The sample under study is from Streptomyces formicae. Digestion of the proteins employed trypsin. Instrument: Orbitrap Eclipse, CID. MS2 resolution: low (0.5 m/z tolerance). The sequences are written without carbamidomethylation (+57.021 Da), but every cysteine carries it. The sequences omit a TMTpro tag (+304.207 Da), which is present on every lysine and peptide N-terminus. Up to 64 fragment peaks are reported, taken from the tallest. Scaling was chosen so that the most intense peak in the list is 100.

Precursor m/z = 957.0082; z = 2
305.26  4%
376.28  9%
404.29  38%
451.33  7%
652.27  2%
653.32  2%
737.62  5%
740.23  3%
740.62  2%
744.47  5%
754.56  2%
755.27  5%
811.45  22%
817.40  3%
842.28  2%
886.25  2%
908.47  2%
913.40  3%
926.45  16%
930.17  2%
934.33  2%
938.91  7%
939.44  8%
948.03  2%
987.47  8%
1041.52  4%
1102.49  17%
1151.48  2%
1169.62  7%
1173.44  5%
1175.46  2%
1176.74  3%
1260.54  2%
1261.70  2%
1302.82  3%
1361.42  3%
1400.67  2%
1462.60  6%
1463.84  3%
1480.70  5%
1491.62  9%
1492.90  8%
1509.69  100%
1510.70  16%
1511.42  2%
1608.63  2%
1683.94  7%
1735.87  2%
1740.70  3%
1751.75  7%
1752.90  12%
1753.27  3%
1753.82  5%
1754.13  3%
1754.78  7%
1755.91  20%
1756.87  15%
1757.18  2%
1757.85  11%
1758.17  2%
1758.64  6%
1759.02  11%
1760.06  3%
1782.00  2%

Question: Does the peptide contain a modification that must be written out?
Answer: None.

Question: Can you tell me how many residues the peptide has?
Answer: The peptide has 12 residues.

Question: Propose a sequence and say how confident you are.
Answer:
#1 VPNEQDDASTTK: very strong

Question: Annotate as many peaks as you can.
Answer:
ion	m/z
y11	1509.69
b1	404.29
y5	811.45
b7	1102.49
y11+i	1510.70
y6	926.45
a1	376.28
y11-H2O	1491.62
b6	987.47
y1	451.33
y8	1169.62
b11	1462.60
y11(2+)	755.27
b4	744.47
b8	1173.44
y7	1041.52
y3	653.32
b9	1260.54
y6-H2O	908.47
y8-H2O	1151.48

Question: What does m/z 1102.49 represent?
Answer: m/z 1102.49 represents b7, namely the first 7 residues (VPNEQDD), charge 1+.

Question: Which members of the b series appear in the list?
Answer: b1, b4, b6, b7, b8, b9 and b11.

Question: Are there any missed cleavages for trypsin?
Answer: No missed cleavages.